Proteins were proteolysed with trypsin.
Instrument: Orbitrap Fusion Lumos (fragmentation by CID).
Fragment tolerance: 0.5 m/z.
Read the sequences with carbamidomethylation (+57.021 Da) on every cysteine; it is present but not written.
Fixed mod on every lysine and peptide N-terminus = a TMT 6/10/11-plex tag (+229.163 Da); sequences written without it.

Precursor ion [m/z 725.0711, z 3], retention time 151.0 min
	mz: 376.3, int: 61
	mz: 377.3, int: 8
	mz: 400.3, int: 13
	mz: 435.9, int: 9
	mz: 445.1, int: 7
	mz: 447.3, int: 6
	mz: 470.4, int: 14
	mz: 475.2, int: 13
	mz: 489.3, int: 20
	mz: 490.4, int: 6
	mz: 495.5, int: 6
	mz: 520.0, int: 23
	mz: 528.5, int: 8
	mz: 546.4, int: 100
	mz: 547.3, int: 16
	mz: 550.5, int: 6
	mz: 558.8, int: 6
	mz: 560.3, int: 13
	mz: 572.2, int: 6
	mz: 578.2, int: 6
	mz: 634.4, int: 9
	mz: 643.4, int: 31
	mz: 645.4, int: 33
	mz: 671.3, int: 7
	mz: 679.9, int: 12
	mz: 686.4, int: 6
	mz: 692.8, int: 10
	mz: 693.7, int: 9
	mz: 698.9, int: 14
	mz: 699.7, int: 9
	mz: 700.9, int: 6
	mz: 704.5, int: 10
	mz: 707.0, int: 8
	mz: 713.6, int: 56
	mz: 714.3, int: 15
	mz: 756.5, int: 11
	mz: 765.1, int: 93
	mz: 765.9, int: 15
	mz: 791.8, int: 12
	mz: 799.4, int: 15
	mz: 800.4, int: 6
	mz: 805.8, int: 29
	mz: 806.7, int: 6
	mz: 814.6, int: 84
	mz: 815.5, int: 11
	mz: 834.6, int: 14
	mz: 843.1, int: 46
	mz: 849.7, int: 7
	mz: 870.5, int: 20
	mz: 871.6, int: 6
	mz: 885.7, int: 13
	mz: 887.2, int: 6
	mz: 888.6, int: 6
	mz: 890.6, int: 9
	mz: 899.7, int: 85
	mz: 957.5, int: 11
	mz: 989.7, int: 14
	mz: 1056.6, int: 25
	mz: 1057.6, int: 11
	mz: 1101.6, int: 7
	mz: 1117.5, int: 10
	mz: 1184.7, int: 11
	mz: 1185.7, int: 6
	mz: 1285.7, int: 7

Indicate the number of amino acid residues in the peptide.
Its length is 16 residues.

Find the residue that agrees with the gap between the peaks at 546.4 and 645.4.
Spacing 99.0 -> valine (V), residue mass 99.1.

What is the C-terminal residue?
Lysine, symbol K.

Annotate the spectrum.
376.3 is y1 +K, 489.3 is y2 +L, 546.4 is y3 +G, 645.4 is y4 +V, 888.6 is y6 +NE, 989.7 is y7 +T, 495.5 is y7++, 1117.5 is y8 +Q, 475.2 is b2 +MN, 572.2 is b3 +P, 686.4 is b4 +N, 799.4 is b5 +I, 870.5 is b6 +A, 957.5 is b7 +S, 1056.6 is b8 +V, 1184.7 is b9 +Q, 1285.7 is b10 +T, 643.4 is b10++, 765.1 is b12++ +NE, 814.6 is b13++ +V, 843.1 is b14++ +G, 899.7 is b15++ +L, 550.5 is y8-H2O++, 520.0 is b8-H2O++, 634.4 is b10-H2O++, 890.6 is b15-H2O++, 447.3 is a2, 377.3 is y1 isotope, 490.4 is y2 isotope, 547.3 is y3 isotope, 800.4 is b5 isotope, 1057.6 is b8 isotope, 1185.7 is b9 isotope

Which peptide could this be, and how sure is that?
{"MNPNIASVQTNEVGLK": 0.99}

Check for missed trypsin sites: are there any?
It has none.